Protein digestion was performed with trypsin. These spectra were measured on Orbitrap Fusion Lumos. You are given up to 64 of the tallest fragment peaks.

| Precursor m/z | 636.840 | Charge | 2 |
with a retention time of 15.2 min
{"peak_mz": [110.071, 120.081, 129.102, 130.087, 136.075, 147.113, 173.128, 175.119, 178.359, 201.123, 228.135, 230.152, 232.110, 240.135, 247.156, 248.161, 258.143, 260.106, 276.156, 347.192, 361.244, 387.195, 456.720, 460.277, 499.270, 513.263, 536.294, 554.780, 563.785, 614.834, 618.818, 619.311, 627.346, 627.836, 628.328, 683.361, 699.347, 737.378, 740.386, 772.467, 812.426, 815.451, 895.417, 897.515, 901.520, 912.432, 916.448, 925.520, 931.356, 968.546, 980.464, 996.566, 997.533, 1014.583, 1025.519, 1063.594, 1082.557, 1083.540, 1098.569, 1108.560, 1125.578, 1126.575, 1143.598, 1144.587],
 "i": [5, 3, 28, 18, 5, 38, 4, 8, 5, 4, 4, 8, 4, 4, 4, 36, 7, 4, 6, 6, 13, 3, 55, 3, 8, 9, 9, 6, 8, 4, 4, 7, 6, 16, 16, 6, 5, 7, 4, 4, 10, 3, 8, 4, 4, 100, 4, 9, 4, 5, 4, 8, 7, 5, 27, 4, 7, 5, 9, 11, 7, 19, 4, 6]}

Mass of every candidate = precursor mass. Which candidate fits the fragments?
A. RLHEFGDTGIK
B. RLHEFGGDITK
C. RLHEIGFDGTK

The answer is B, RLHEFGGDITK.

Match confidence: 99%
Marked peaks:
- immonium H, 110.071
- immonium F, 120.081
- y1-H2O, 129.102
- y1-NH3, 130.087
- y1, 147.113
- y2-H2O, 230.152
- y2, 248.161
- y5-H2O 2+, 258.143
- y3, 361.244
- b8 2+, 456.720
- b9 2+, 513.263
- b4, 536.294
- b10-H2O 2+, 554.780
- b10 2+, 563.785
- p-H2O 2+, 627.836
- p-NH3 2+, 628.328
- b5, 683.361
- y7, 737.378
- b6, 740.386
- b8-NH3, 895.417
- b8, 912.432
- b9, 1025.519
- y10-H2O, 1098.569
- b10-H2O, 1108.560
- b10, 1126.575